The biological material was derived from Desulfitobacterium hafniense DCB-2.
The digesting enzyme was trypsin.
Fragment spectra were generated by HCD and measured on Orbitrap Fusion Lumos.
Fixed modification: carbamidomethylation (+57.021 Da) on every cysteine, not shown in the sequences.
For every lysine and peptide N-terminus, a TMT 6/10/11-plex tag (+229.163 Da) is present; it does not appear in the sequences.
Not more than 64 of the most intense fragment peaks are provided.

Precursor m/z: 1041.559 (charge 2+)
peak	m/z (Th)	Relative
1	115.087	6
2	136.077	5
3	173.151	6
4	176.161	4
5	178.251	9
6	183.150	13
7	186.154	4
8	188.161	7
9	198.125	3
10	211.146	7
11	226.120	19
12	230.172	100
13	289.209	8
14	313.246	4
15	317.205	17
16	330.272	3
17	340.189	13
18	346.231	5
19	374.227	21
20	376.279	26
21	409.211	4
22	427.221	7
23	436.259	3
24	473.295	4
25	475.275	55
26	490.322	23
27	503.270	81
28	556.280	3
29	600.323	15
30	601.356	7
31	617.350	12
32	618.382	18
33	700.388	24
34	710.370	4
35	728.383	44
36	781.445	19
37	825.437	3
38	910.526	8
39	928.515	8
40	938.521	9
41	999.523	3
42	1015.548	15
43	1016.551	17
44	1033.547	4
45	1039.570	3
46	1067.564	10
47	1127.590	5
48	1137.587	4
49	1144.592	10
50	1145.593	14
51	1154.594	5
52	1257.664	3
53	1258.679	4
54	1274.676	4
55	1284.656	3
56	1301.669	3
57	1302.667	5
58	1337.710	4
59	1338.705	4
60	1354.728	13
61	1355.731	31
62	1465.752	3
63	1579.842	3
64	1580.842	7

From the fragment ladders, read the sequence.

The precursor m/z of 1041.559 at charge 2+ translates to a neutral mass of 2081.103 Da.

In the y series, reading runs from the C-terminus and begins at water plus a proton (19.018):
y1 376.279: +357.261 = K(+229.16)
y2 490.322: +114.043 = N
y3 618.382: +128.060 = Q
y4 781.445: +163.063 = Y
y5 928.515: +147.070 = F
y6 1015.548: +87.033 = S
y7 1144.592: +129.044 = E
y9 1354.728: +210.136 = possibly L/I + P
y11 1579.842: +225.114 = possibly P + Q
The gap from the last y ion to the whole peptide (MH+) is 502.27, which corresponds to possibly C(+57.02) + L/I, or S + W, after taking off the terminal +229.16

b series, N-terminal residue first, counted from a proton (1.007):
b1 317.205: +316.198 = S with the terminal +229.16
b2 374.227: +57.022 = G
b3 503.270: +129.043 = E
b4 600.323: +97.053 = P
b5 728.383: +128.060 = Q
b6 825.437: +97.054 = P
b7 938.521: +113.084 = L/I
b8 1067.564: +129.043 = E
b9 1154.594: +87.030 = S
b10 1301.669: +147.075 = F

The match is the peptide SGEPQPIESFYQNK. Its calculated mass is 2081.084 Da. The mass differences alone cannot distinguish L from I.

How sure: 99%
Explained peaks: 376.279 is y1; 490.322 is y2; 618.382 is y3; 781.445 is y4; 928.515 is y5; 1015.548 is y6; 1144.592 is y7; 1354.728 is y9; 1579.842 is y11; 317.205 is b1; 374.227 is b2; 503.270 is b3; 600.323 is b4; 728.383 is b5; 825.437 is b6; 938.521 is b7; 1067.564 is b8; 1154.594 is b9; 1301.669 is b10; 473.295 is y2-NH3; 601.356 is y3-NH3; 1337.710 is y9-NH3; 1465.752 is y10-NH3; 710.370 is b5-H2O; 289.209 is a1; 346.231 is a2; 475.275 is a3; 700.388 is a5; 910.526 is a7; 1039.570 is a8; 183.150 is internal-PI-CO; 198.125 is internal-PQ-CO; 211.146 is internal-PI; 226.120 is internal-PQ; 340.189 is internal-PIE; 427.221 is internal-PIES; 436.259 is internal-PQPI; 136.077 is imm(Y); 230.172 is cleaved tag; 1016.551 is y6 M+1; 1145.593 is y7 M+1; 1338.705 is y9-NH3 M+1